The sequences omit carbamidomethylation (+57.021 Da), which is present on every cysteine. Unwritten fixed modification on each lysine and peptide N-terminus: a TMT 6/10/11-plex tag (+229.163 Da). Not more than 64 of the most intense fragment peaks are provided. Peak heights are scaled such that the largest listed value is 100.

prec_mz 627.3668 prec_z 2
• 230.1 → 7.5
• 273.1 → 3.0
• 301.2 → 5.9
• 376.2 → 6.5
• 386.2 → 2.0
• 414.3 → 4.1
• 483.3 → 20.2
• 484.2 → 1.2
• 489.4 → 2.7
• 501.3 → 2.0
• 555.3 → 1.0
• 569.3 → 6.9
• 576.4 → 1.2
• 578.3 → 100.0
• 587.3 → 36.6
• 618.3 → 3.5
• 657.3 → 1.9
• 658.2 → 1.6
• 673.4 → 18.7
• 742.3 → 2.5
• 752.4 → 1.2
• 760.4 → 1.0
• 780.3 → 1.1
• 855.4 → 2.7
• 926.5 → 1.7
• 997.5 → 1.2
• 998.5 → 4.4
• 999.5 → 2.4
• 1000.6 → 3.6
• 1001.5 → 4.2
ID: AIS[Phospho]PSIK
Conf.: 0.50
Other contenders: ALS[Phospho]PSLK (0.50)
Precursor neutral mass: 1252.719 Da
Peak identities under the best match:
578.3,prec-H3PO4++
483.3,b3-H3PO4
673.4,y4
376.2,y1
301.2,b1
414.3,b2
618.3,prec-H2O++
273.1,a1
489.4,y2
855.4,y6-H3PO4
742.3,y5-H3PO4
386.2,a2
484.2,b3-H3PO4 isotope
576.4,y3

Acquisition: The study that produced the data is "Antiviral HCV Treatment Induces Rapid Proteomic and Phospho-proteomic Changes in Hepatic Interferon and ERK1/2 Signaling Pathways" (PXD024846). Sample origin: Homo sapiens. Recorded for this sample: material: liver biopsy; clinical group: chronic hepatitis C virus infection; treatment: before and after direct-acting antiviral therapy mixed in TMT plex. The instrument used was Orbitrap Fusion. Expect fragment mass errors of up to 0.5 m/z.